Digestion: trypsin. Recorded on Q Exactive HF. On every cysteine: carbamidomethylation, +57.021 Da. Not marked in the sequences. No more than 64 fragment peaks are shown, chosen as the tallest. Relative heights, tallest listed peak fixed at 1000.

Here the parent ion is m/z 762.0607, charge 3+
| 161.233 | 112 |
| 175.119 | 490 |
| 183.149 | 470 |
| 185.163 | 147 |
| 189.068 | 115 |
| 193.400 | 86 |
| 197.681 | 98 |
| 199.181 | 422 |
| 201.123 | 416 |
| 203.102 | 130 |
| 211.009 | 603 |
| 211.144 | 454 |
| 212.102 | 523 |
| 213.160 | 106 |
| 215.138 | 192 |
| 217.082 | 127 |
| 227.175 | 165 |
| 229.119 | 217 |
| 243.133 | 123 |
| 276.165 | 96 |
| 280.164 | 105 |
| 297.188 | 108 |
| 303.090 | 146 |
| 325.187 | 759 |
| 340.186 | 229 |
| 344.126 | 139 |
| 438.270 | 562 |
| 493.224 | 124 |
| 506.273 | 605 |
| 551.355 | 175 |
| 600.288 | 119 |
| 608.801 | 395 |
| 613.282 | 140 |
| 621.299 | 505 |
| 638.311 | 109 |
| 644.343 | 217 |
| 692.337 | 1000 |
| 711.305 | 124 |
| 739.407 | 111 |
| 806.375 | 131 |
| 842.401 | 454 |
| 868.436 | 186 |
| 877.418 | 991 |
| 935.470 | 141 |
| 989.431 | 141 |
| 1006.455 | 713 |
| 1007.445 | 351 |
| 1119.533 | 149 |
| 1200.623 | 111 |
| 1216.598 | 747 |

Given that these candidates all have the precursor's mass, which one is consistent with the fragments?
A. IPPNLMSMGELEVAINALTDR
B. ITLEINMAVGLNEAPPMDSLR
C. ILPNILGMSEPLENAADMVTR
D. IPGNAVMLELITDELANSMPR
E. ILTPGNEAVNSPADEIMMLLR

Option C.

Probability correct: 0.99
Peak annotations: y1 at 175.119; internal LP-28 at 183.149; internal GM at 189.068; a2 at 199.181; internal VT at 201.123; internal LP at 211.144; internal PN at 212.102; internal LE-28 at 215.138; internal SE at 217.082; b2 at 227.175; internal LE at 243.133; y2 at 276.165; internal LPN at 325.187; internal EPL at 340.186; b4 at 438.270; y4 at 506.273; b5 at 551.355; y11-17^2 at 600.288; y11^2 at 608.801; y5 at 621.299; y6 at 692.337; y8 at 877.418; y9-17 at 989.431; y9 at 1006.455; y10 at 1119.533; y11 at 1216.598